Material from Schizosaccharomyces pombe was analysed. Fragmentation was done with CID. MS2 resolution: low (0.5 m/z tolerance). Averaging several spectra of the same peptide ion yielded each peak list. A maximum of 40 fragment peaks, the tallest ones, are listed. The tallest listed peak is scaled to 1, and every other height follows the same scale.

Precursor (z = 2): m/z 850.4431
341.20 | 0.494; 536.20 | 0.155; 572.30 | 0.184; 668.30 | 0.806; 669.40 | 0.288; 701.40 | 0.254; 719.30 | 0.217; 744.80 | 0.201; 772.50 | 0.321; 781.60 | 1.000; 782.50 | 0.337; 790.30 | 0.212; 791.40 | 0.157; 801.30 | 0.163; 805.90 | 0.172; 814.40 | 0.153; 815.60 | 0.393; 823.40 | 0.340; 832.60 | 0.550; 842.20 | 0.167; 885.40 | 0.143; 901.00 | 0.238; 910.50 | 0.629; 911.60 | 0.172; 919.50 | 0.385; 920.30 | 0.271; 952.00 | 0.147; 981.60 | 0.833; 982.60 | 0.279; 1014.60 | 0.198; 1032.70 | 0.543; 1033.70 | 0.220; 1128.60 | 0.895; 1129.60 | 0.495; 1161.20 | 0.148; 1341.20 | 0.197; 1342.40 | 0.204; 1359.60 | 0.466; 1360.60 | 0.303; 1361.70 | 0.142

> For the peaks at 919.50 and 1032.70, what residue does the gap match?
The gap amounts to 113.20; the matching residue is leucine or isoleucine (L/I) at residue mass 113.08.

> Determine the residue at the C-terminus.
Lysine [K].

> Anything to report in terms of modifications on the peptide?
No.

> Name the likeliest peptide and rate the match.
ELESLFAELPTEPPK
Confidence: 0.99

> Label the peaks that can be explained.
341.20 y3, 668.30 y6, 781.60 y7, 910.50 y8, 981.60 y9, 1128.60 y10, 572.30 b5, 719.30 b6, 790.30 b7, 919.50 b8, 1032.70 b9, 1359.60 b12, 701.40 b6-H2O, 1014.60 b9-H2O, 669.40 y6 13C, 782.50 y7 13C, 911.60 y8 13C, 982.60 y9 13C, 1033.70 b9 13C, 1360.60 b12 13C

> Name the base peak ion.
Peak m/z 781.60 -> y7: the last 7 residues (LPTEPPK), charge 1+.